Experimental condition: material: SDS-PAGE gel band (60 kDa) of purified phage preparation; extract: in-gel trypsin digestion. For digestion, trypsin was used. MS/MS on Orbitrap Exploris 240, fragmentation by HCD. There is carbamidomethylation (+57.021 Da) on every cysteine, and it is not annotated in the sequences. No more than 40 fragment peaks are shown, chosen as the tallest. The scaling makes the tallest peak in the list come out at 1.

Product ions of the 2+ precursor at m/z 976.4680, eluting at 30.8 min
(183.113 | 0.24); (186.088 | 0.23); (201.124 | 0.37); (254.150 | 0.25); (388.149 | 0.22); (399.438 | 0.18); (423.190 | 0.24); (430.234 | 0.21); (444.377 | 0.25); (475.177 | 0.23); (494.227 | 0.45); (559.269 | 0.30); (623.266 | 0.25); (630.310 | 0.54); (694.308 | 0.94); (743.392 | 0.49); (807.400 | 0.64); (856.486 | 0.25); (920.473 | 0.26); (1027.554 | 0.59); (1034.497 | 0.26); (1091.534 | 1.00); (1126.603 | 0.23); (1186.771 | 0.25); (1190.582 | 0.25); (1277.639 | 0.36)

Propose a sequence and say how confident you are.
1) ISANSDSSVGNIIAEAM(ox)EK, very strong

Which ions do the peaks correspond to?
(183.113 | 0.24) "b2-18"; (186.088 | 0.23) "int. AN"; (201.124 | 0.37) "b2"; (254.150 | 0.25) "b3-18"; (388.149 | 0.22) "int. ANSD"; (399.438 | 0.18) "?"; (423.190 | 0.24) "y3"; (430.234 | 0.21) "?"; (444.377 | 0.25) "?"; (475.177 | 0.23) "?"; (494.227 | 0.45) "y4"; (559.269 | 0.30) "y5-64"; (623.266 | 0.25) "y5"; (630.310 | 0.54) "y12-18(2+)"; (694.308 | 0.94) "y6"; (743.392 | 0.49) "y7-64"; (807.400 | 0.64) "y7"; (856.486 | 0.25) "?"; (920.473 | 0.26) "y8"; (1027.554 | 0.59) "?"; (1034.497 | 0.26) "?"; (1091.534 | 1.00) "y10"; (1126.603 | 0.23) "y11-64"; (1186.771 | 0.25) "?"; (1190.582 | 0.25) "?"; (1277.639 | 0.36) "y12"